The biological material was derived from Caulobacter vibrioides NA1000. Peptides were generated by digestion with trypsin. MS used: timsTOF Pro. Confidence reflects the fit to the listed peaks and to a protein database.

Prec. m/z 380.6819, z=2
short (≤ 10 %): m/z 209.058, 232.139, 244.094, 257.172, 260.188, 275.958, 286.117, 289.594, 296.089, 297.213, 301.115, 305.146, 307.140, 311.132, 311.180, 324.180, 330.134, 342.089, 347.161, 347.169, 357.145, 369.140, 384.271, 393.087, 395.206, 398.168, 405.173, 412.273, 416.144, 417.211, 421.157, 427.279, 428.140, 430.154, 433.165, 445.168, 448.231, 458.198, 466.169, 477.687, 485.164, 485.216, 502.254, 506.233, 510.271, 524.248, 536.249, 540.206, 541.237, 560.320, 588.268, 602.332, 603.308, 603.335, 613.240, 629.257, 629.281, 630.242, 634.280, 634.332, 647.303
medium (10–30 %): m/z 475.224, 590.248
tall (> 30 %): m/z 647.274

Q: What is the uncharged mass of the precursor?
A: In daltons, 759.349, from (m/z − 1.00728) × 2.

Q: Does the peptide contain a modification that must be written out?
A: No modifications to list.

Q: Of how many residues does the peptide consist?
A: The peptide is 7 residues long.

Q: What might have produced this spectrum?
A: IGDQDGR
Chance of being right: 99%
Runners-up: none found

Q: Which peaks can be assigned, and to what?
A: 232.14: y2 | 244.09: int(DQ) | 301.12: int(GDQ) | 330.13: y3-NH3 | 347.17: y3 | 458.20: y4-NH3 | 475.22: y4 | 590.25: y5 | 629.26: y6-H2O | 630.24: y6-NH3 | 647.27: y6

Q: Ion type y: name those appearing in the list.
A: y2, y3, y4, y5 and y6.

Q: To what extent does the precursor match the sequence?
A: The theoretical m/z is 380.6828, which gives an error of -2.5 ppm.

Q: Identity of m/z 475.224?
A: That's y4 at m/z 475.224, in other words the last 4 residues (QDGR), charge 1+.

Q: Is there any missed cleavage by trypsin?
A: Count: 0.